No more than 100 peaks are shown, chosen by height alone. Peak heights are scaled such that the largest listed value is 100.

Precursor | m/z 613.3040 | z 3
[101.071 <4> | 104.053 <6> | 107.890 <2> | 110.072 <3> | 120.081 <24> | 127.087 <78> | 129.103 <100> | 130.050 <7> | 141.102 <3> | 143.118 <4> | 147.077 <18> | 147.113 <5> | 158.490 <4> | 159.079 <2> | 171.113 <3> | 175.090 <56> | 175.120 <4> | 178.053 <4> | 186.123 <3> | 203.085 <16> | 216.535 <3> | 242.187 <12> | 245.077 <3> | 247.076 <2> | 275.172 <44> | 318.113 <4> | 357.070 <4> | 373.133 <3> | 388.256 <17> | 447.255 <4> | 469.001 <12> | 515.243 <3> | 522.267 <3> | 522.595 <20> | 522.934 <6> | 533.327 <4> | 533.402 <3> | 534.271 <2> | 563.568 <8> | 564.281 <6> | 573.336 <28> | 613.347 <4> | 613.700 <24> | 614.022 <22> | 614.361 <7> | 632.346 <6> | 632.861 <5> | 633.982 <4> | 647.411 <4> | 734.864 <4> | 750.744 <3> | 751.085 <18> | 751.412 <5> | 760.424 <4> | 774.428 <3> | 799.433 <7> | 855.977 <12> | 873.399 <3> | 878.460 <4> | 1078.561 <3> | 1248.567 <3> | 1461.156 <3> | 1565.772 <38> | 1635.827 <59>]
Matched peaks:
y1 +Q 147.077
y2 +K 275.172
y3 +I 388.256
y7 878.460
y11²⁺ 632.346
y14 +DEQ 1635.827
b2 +AM 203.085
b3 +D 318.113
y1-NH3 130.050
a2 175.090
Imm-Q 101.071
Imm-M 104.053
Imm-F 120.081
Ranked matches: {"AMDEQGKSLDDFLIKQ": "99%"}
PTMs: none | Molecular formula: C79H128N20O28S | Monoisotopic mass: 1836.8928 Da | Mass error: -1.4 ppm | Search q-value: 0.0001 | From protein: DNA-binding protein H-NS (hns, P0ACG0) | Protein's organism: Escherichia coli | Observed mass: 1836.890 Da | Residues the ladder does not order: A1-M2, E4-Q5, G6-L9, D10-L13

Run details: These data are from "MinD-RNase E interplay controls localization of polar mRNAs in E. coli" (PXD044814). The sample was prepared from Escherichia coli. Experimental condition: strain: chi1488 (minicell-producing); material: minicells (cell poles); extract: anti-GFP pull-down of MS2-GFP-bound RNA, on-bead tryptic digest. The digesting enzyme was trypsin. For these measurements the instrument was Q Exactive Plus. Note that fragments of known charge are reported as if singly charged.